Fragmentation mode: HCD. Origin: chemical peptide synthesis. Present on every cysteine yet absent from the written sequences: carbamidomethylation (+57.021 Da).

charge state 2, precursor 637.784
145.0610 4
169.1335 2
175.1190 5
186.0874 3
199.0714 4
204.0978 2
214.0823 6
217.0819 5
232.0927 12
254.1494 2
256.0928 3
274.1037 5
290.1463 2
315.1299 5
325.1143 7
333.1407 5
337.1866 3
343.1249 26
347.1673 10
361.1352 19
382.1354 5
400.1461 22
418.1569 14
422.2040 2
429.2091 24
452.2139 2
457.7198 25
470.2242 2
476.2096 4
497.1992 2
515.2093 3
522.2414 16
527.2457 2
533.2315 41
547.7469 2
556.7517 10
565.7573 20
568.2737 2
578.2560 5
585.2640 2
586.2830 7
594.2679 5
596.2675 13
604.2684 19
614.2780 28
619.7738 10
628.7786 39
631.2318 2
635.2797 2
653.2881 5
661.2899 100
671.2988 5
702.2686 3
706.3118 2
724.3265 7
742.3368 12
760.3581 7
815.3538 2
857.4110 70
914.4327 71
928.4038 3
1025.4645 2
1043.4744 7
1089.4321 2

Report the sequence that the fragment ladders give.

The precursor ion at m/z 637.784 carries charge 2+, so its neutral mass is 1273.553 Da.

From a start of water plus a proton (19.018), the y ions read from the C-terminal end:
y1 175.1190: +156.1012 = R
y2 290.1463: +115.0273 = D
y3 347.1673: +57.0210 = G
y4 476.2096: +129.0423 = E
y5 533.2315: +57.0219 = G
y6 604.2684: +71.0369 = A
y7 661.2899: +57.0215 = G
y8 760.3581: +99.0682 = V
y9 857.4110: +97.0529 = P
y10 914.4327: +57.0217 = G
y11 1043.4744: +129.0417 = E
Delta mass, final y ion to intact peptide (MH+): 231.09 = tentatively A + C(+57.02), order unknown

Starting from a proton (1.007), the b series reads from the N-terminus:
b2 145.0610: +144.0537 = tentatively G + S, order unknown
b3 232.0927: +87.0317 = S
b4 361.1352: +129.0425 = E
b5 418.1569: +57.0217 = G
b6 515.2093: +97.0524 = P
b7 614.2780: +99.0687 = V
b8 671.2988: +57.0208 = G
b9 742.3368: +71.0380 = A
b(n) 928.4038: +186.0670 = tentatively W, or A + D, or E + G, order unknown
Subtracting water and the last b ion from MH+: 328.15 = a gap that this step does not resolve

That gives [144.0537]SEGPVGAGEGDR; these steps do not settle the rest.

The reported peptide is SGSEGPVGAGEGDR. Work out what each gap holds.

- SG: calculated 144.053, observed 144.0537
Peptide mass: 1273.553 Da (calculated).

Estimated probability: 99%
Peak identities: 145.06: b2, 175.12: y1, 186.09: GAG internal, 199.07: SE-H2O internal, 204.10: a3, 214.08: b3-H2O, 217.08: SE internal, 232.09: b3, 254.15: GPV internal, 256.09: GSE-H2O internal, 274.10: GSE internal, 290.15: y2, 315.13: GAGE internal, 333.14: a4, 343.12: b4-H2O, 347.17: y3, 361.14: b4, 400.15: b5-H2O, 418.16: b5, 429.21: y9^2, 457.72: y10^2, 476.21: y4, 497.20: b6-H2O, 515.21: b6, 522.24: y11^2, 533.23: y5, 556.75: y12-H2O^2, 565.76: y12^2, 585.26: y13-H2O^2, 586.28: a7, 594.27: y13^2, 596.27: b7-H2O, 604.27: y6, 614.28: b7, 628.78: p-H2O^2, 653.29: b8-H2O, 661.29: y7, 671.30: b8, 724.33: b9-H2O, 742.34: b9, 760.36: y8, 857.41: y9, 914.43: y10, 928.40: b11, 1025.46: y11-H2O, 1043.47: y11